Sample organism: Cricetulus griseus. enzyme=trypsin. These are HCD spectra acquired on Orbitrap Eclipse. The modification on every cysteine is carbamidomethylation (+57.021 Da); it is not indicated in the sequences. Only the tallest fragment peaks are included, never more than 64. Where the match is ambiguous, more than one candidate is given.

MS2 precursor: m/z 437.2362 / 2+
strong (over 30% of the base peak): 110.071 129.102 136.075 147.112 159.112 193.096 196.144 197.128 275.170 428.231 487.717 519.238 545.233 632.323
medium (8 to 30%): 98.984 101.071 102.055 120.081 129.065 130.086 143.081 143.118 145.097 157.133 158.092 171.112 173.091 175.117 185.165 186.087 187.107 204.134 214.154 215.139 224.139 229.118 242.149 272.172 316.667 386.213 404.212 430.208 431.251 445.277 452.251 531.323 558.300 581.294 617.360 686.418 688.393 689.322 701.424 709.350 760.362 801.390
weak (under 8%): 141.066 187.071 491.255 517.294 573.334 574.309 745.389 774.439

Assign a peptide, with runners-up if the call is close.
* QILDEAGK [high]

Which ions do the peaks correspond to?
y1 147.112
y2 204.134
y3 275.170
y4 404.212
y5 519.238
y6 632.323
y6^2 316.667
b2 242.149
y1-H2O 129.102
y1-NH3 130.086
y2-NH3 187.107
b2-H2O 224.139
b4-H2O 452.251
b5-H2O 581.294
b7-H2O 709.350
a1 101.071
a2 214.154
p-H2O^2 428.231
E immonium 102.055

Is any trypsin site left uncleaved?
Count: 0.